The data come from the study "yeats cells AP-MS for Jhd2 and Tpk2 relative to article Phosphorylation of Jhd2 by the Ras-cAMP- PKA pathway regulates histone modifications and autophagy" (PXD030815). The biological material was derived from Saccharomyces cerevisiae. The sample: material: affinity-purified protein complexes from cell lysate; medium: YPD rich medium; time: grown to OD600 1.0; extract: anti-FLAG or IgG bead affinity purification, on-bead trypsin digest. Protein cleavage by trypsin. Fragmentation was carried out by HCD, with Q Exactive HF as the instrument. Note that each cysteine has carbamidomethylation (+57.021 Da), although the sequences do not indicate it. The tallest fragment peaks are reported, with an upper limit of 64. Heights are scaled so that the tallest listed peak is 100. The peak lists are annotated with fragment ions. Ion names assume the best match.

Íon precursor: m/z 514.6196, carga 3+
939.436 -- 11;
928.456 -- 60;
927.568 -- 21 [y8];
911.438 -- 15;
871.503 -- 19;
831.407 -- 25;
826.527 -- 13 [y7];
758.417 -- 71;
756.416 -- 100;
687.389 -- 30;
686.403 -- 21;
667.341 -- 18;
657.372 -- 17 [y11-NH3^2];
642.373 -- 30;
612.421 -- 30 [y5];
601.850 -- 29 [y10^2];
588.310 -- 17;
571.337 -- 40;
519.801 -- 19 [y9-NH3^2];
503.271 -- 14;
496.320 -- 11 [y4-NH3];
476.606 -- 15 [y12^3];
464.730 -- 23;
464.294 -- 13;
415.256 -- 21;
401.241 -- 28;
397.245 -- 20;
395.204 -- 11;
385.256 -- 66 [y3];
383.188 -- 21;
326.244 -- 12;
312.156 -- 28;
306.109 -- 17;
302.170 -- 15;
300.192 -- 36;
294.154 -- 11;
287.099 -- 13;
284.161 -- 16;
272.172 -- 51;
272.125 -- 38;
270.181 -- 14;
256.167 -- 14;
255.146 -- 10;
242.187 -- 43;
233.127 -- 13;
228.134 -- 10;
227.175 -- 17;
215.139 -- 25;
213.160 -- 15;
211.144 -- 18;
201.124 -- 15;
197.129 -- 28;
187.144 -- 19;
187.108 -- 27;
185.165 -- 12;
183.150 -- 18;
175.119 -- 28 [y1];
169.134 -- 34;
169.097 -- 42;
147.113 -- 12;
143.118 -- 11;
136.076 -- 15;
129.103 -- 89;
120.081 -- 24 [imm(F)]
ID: NPQFQTDVVKPLR
P(correct): 0.95
Mods: none
Formula: C69H112N20O20
Precursor error: +0.5 ppm
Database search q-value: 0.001
Protein match: Translation initiation factor RLI1 (RLI1, Q03195)
Cleavage: one end was not made by the enzyme
Order not shown by the fragments: P2-Q3, F4-Q5, D7-V8, V9-K10, P11-L12